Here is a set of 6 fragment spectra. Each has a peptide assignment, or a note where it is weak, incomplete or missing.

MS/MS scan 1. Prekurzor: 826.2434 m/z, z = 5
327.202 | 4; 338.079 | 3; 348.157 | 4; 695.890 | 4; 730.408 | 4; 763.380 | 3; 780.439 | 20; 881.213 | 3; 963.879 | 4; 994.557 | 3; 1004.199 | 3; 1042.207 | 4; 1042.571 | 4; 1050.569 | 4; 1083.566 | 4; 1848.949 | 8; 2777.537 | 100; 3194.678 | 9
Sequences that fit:
1. GIAEFIVMAADTEPLEILLHLPLLC[Carbamidomethyl]EDKNVPYVFVR as its M+2 isotope, low, 60%
Precursor neutral mass: 4126.181 Da (M+2 peak)
Fragment matches:
327.202 | 4 unassigned; 338.079 | 3 unassigned; 348.157 | 4 AEF internal; 695.890 | 4 unassigned; 730.408 | 4 b7; 763.380 | 3 y12^2; 780.439 | 20 y6; 881.213 | 3 unassigned; 963.879 | 4 unassigned; 994.557 | 3 unassigned; 1004.199 | 3 unassigned; 1042.207 | 4 unassigned; 1042.571 | 4 unassigned; 1050.569 | 4 unassigned; 1083.566 | 4 unassigned; 1848.949 | 8 y15; 2777.537 | 100 y23; 3194.678 | 9 unassigned

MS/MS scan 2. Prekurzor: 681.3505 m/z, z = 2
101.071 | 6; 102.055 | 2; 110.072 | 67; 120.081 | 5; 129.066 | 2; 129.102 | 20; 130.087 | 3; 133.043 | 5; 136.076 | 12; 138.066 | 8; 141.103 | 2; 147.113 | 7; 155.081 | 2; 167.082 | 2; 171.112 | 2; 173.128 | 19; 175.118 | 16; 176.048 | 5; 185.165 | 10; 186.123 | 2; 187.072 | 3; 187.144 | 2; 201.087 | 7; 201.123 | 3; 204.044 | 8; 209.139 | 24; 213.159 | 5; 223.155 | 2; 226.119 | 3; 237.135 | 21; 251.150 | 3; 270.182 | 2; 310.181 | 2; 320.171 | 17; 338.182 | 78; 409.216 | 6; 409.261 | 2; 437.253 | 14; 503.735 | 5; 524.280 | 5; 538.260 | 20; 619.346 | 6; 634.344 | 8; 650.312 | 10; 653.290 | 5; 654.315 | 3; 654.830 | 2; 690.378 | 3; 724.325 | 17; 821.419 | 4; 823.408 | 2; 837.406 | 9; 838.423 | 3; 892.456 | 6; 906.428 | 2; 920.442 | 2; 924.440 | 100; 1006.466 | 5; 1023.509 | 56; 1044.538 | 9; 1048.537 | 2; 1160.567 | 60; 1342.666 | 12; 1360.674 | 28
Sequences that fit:
1. SLHVSLADEAYR as its M+1 isotope, high, 99%
Precursor neutral mass: 1360.686 Da (M+1 peak)
Fragment matches:
101.071 | 6 unassigned; 102.055 | 2 imm. E; 110.072 | 67 imm. H; 120.081 | 5 unassigned; 129.066 | 2 unassigned; 129.102 | 20 unassigned; 130.087 | 3 unassigned; 133.043 | 5 unassigned; 136.076 | 12 imm. Y; 138.066 | 8 unassigned; 141.103 | 2 unassigned; 147.113 | 7 unassigned; 155.081 | 2 unassigned; 167.082 | 2 unassigned; 171.112 | 2 unassigned; 173.128 | 19 a2; 175.118 | 16 y1; 176.048 | 5 unassigned; 185.165 | 10 unassigned; 186.123 | 2 unassigned; 187.072 | 3 AD internal; 187.144 | 2 unassigned; 201.087 | 7 EA internal; 201.123 | 3 b2; 204.044 | 8 unassigned; 209.139 | 24 HV-CO internal; 213.159 | 5 unassigned; 223.155 | 2 LH-CO internal; 226.119 | 3 unassigned; 237.135 | 21 HV internal; 251.150 | 3 LH internal; 270.182 | 2 unassigned; 310.181 | 2 b6-H2O^2; 320.171 | 17 b3-H2O; 338.182 | 78 b3; 409.216 | 6 y3; 409.261 | 2 unassigned; 437.253 | 14 b4; 503.735 | 5 unassigned; 524.280 | 5 b5; 538.260 | 20 y4; 619.346 | 6 unassigned; 634.344 | 8 unassigned; 650.312 | 10 unassigned; 653.290 | 5 y5; 654.315 | 3 unassigned; 654.830 | 2 unassigned; 690.378 | 3 unassigned; 724.325 | 17 y6; 821.419 | 4 unassigned; 823.408 | 2 unassigned; 837.406 | 9 y7; 838.423 | 3 unassigned; 892.456 | 6 unassigned; 906.428 | 2 y8-H2O; 920.442 | 2 unassigned; 924.440 | 100 y8; 1006.466 | 5 unassigned; 1023.509 | 56 b10; 1044.538 | 9 unassigned; 1048.537 | 2 unassigned; 1160.567 | 60 y10; 1342.666 | 12 unassigned; 1360.674 | 28 prec

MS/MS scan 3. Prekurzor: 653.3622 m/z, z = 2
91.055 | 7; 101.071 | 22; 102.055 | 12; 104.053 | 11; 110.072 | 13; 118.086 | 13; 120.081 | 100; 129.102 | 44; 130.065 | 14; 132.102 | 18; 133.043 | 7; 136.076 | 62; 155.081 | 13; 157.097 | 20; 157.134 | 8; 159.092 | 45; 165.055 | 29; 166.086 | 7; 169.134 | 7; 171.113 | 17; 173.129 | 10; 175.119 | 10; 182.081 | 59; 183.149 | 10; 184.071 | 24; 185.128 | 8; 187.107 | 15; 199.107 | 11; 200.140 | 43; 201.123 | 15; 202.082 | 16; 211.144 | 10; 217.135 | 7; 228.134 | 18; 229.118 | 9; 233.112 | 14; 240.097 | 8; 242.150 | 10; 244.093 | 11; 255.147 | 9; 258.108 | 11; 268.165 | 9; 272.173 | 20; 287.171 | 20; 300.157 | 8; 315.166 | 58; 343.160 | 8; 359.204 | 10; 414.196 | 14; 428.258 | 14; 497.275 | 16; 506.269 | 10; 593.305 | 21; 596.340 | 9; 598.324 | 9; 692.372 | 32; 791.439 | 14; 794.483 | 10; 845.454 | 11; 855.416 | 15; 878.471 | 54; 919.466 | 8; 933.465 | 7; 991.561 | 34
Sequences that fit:
1. [Carbamyl]-SAILSVVSFSPR, fairly high, 85%
Species: Nematostella vectensis | Precursor neutral mass: 1304.710 Da
Fragment matches:
91.055 | 7 unassigned; 101.071 | 22 unassigned; 102.055 | 12 unassigned; 104.053 | 11 unassigned; 110.072 | 13 unassigned; 118.086 | 13 unassigned; 120.081 | 100 imm. F; 129.102 | 44 unassigned; 130.065 | 14 unassigned; 132.102 | 18 unassigned; 133.043 | 7 unassigned; 136.076 | 62 unassigned; 155.081 | 13 unassigned; 157.097 | 20 unassigned; 157.134 | 8 unassigned; 159.092 | 45 unassigned; 165.055 | 29 unassigned; 166.086 | 7 unassigned; 169.134 | 7 unassigned; 171.113 | 17 unassigned; 173.129 | 10 unassigned; 175.119 | 10 y1; 182.081 | 59 unassigned; 183.149 | 10 unassigned; 184.071 | 24 b2-H2O; 185.128 | 8 unassigned; 187.107 | 15 unassigned; 199.107 | 11 unassigned; 200.140 | 43 unassigned; 201.123 | 15 unassigned; 202.082 | 16 b2; 211.144 | 10 unassigned; 217.135 | 7 unassigned; 228.134 | 18 unassigned; 229.118 | 9 unassigned; 233.112 | 14 unassigned; 240.097 | 8 unassigned; 242.150 | 10 unassigned; 244.093 | 11 unassigned; 255.147 | 9 y2-NH3; 258.108 | 11 unassigned; 268.165 | 9 unassigned; 272.173 | 20 y2; 287.171 | 20 a3; 300.157 | 8 unassigned; 315.166 | 58 b3; 343.160 | 8 unassigned; 359.204 | 10 y3; 414.196 | 14 unassigned; 428.258 | 14 b4; 497.275 | 16 b5-H2O; 506.269 | 10 y4; 593.305 | 21 y5; 596.340 | 9 b6-H2O; 598.324 | 9 unassigned; 692.372 | 32 y6; 791.439 | 14 y7; 794.483 | 10 unassigned; 845.454 | 11 unassigned; 855.416 | 15 unassigned; 878.471 | 54 y8; 919.466 | 8 unassigned; 933.465 | 7 unassigned; 991.561 | 34 y9

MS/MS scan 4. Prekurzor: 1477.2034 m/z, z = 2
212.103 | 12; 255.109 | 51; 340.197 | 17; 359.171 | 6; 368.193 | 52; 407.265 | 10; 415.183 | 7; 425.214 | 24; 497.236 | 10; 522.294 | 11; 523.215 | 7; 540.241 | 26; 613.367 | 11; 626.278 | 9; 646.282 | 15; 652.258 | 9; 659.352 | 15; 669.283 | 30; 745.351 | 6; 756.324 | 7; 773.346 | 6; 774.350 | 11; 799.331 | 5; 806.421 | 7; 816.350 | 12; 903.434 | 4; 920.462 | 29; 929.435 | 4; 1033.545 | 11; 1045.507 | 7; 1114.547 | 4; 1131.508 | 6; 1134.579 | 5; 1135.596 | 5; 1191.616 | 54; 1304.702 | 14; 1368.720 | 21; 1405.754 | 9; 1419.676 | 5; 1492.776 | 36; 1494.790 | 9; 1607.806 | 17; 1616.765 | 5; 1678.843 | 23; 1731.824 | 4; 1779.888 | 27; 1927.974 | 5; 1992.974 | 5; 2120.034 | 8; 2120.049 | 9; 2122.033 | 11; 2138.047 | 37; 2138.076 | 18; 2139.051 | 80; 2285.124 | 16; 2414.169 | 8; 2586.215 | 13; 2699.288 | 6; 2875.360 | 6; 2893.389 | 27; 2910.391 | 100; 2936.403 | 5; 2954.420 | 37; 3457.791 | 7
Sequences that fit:
1. [Carbamyl]-PNLGDEFPNFTADSTIGTINFHDFIK, fairly high, 85%
Species: Nematostella vectensis | Precursor neutral mass: 2952.392 Da
Fragment matches:
212.103 | 12 PN internal; 255.109 | 51 b2; 340.197 | 17 a3; 359.171 | 6 FPN internal; 368.193 | 52 b3; 407.265 | 10 y3; 415.183 | 7 LGDE internal; 425.214 | 24 b4; 497.236 | 10 unassigned; 522.294 | 11 y4; 523.215 | 7 b5-NH3; 540.241 | 26 b5; 613.367 | 11 unassigned; 626.278 | 9 unassigned; 646.282 | 15 PNFTAD internal; 652.258 | 9 b6-NH3; 659.352 | 15 y5; 669.283 | 30 b6; 745.351 | 6 unassigned; 756.324 | 7 unassigned; 773.346 | 6 unassigned; 774.350 | 11 unassigned; 799.331 | 5 b7-NH3; 806.421 | 7 y6; 816.350 | 12 b7; 903.434 | 4 y7-NH3; 920.462 | 29 y7; 929.435 | 4 unassigned; 1033.545 | 11 y8; 1045.507 | 7 unassigned; 1114.547 | 4 unassigned; 1131.508 | 6 unassigned; 1134.579 | 5 unassigned; 1135.596 | 5 unassigned; 1191.616 | 54 y10; 1304.702 | 14 y11; 1368.720 | 21 unassigned; 1405.754 | 9 y12; 1419.676 | 5 unassigned; 1492.776 | 36 y13; 1494.790 | 9 unassigned; 1607.806 | 17 y14; 1616.765 | 5 unassigned; 1678.843 | 23 y15; 1731.824 | 4 unassigned; 1779.888 | 27 y16; 1927.974 | 5 unassigned; 1992.974 | 5 unassigned; 2120.034 | 8 unassigned; 2120.049 | 9 y19-H2O; 2122.033 | 11 unassigned; 2138.047 | 37 y19; 2138.076 | 18 unassigned; 2139.051 | 80 y19 isotope; 2285.124 | 16 y20; 2414.169 | 8 y21; 2586.215 | 13 y23; 2699.288 | 6 y24; 2875.360 | 6 unassigned; 2893.389 | 27 unassigned; 2910.391 | 100 unassigned; 2936.403 | 5 unassigned; 2954.420 | 37 unassigned; 3457.791 | 7 unassigned

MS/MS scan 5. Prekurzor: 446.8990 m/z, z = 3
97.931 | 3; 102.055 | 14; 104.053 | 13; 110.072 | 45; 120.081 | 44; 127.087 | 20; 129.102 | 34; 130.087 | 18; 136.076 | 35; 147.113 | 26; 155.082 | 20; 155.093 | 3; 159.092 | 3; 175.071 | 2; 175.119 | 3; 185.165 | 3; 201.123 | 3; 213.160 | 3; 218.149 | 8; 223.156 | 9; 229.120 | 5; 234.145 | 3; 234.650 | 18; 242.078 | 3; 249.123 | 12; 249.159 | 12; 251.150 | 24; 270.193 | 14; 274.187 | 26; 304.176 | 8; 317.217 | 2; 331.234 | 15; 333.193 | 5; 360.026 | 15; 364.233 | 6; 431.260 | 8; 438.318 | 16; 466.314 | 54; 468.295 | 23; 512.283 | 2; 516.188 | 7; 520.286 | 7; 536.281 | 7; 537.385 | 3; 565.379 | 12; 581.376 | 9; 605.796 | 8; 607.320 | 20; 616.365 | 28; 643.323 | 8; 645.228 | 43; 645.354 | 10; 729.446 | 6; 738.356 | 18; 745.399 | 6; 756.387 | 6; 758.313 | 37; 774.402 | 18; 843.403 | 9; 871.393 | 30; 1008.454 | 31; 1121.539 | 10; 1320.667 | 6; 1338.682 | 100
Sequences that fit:
1. C[Pyro-carbamidomethyl]SREELIHLAK, medium, 70%
Precursor neutral mass: 1337.675 Da
Fragment matches:
97.931 | 3 unassigned; 102.055 | 14 imm. E; 104.053 | 13 unassigned; 110.072 | 45 imm. H; 120.081 | 44 unassigned; 127.087 | 20 unassigned; 129.102 | 34 y1-H2O; 130.087 | 18 y1-NH3; 136.076 | 35 unassigned; 147.113 | 26 y1; 155.082 | 20 unassigned; 155.093 | 3 unassigned; 159.092 | 3 unassigned; 175.071 | 2 unassigned; 175.119 | 3 unassigned; 185.165 | 3 unassigned; 201.123 | 3 y2-NH3; 213.160 | 3 unassigned; 218.149 | 8 y2; 223.156 | 9 unassigned; 229.120 | 5 unassigned; 234.145 | 3 unassigned; 234.650 | 18 y4^2; 242.078 | 3 unassigned; 249.123 | 12 unassigned; 249.159 | 12 unassigned; 251.150 | 24 unassigned; 270.193 | 14 unassigned; 274.187 | 26 unassigned; 304.176 | 8 unassigned; 317.217 | 2 unassigned; 331.234 | 15 y3; 333.193 | 5 unassigned; 360.026 | 15 unassigned; 364.233 | 6 LIH internal; 431.260 | 8 unassigned; 438.318 | 16 unassigned; 466.314 | 54 unassigned; 468.295 | 23 y4; 512.283 | 2 unassigned; 516.188 | 7 b4; 520.286 | 7 unassigned; 536.281 | 7 unassigned; 537.385 | 3 unassigned; 565.379 | 12 unassigned; 581.376 | 9 y5; 605.796 | 8 unassigned; 607.320 | 20 unassigned; 616.365 | 28 unassigned; 643.323 | 8 unassigned; 645.228 | 43 b5; 645.354 | 10 unassigned; 729.446 | 6 unassigned; 738.356 | 18 unassigned; 745.399 | 6 unassigned; 756.387 | 6 unassigned; 758.313 | 37 b6; 774.402 | 18 unassigned; 843.403 | 9 a7; 871.393 | 30 b7; 1008.454 | 31 b8; 1121.539 | 10 b9; 1320.667 | 6 unassigned; 1338.682 | 100 prec

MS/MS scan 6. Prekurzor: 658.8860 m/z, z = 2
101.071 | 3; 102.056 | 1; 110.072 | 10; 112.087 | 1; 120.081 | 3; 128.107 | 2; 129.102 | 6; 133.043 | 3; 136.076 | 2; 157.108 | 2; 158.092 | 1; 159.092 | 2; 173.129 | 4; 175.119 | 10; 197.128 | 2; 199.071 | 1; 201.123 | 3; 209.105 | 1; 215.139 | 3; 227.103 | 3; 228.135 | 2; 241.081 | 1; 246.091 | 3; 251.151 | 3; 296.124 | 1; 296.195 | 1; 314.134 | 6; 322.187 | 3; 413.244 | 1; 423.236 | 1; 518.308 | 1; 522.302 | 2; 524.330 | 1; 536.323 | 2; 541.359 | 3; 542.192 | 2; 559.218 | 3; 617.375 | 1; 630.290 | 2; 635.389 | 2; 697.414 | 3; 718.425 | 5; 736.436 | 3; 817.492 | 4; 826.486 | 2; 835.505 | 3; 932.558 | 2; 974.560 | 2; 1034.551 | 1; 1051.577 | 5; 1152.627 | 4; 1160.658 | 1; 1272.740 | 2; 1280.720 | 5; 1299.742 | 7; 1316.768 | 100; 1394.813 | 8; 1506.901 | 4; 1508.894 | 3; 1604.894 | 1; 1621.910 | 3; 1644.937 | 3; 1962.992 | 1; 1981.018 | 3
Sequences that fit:
1. REVPVLSTLFR, fairly high, 90%
Species: Nematostella vectensis | Precursor neutral mass: 1315.757 Da
Fragment matches:
101.071 | 3 unassigned; 102.056 | 1 imm. E; 110.072 | 10 unassigned; 112.087 | 1 imm. R-NH3; 120.081 | 3 imm. F; 128.107 | 2 unassigned; 129.102 | 6 unassigned; 133.043 | 3 unassigned; 136.076 | 2 unassigned; 157.108 | 2 y1-H2O; 158.092 | 1 y1-NH3; 159.092 | 2 unassigned; 173.129 | 4 unassigned; 175.119 | 10 y1; 197.128 | 2 unassigned; 199.071 | 1 unassigned; 201.123 | 3 unassigned; 209.105 | 1 unassigned; 215.139 | 3 unassigned; 227.103 | 3 unassigned; 228.135 | 2 unassigned; 241.081 | 1 unassigned; 246.091 | 3 unassigned; 251.151 | 3 unassigned; 296.124 | 1 unassigned; 296.195 | 1 unassigned; 314.134 | 6 unassigned; 322.187 | 3 y2; 413.244 | 1 unassigned; 423.236 | 1 unassigned; 518.308 | 1 y4-H2O; 522.302 | 2 unassigned; 524.330 | 1 unassigned; 536.323 | 2 y4; 541.359 | 3 unassigned; 542.192 | 2 unassigned; 559.218 | 3 unassigned; 617.375 | 1 unassigned; 630.290 | 2 unassigned; 635.389 | 2 unassigned; 697.414 | 3 unassigned; 718.425 | 5 y6-H2O; 736.436 | 3 y6; 817.492 | 4 y7-H2O; 826.486 | 2 unassigned; 835.505 | 3 y7; 932.558 | 2 y8; 974.560 | 2 unassigned; 1034.551 | 1 unassigned; 1051.577 | 5 unassigned; 1152.627 | 4 unassigned; 1160.658 | 1 unassigned; 1272.740 | 2 unassigned; 1280.720 | 5 unassigned; 1299.742 | 7 unassigned; 1316.768 | 100 prec; 1394.813 | 8 unassigned; 1506.901 | 4 unassigned; 1508.894 | 3 unassigned; 1604.894 | 1 unassigned; 1621.910 | 3 unassigned; 1644.937 | 3 unassigned; 1962.992 | 1 unassigned; 1981.018 | 3 unassigned

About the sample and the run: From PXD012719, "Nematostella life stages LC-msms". organism=Nematostella vectensis. Protease used: trypsin. Spectra from Q Exactive. Processing: isotope clusters collapsed and converted to charge 1; other peaks left as measured.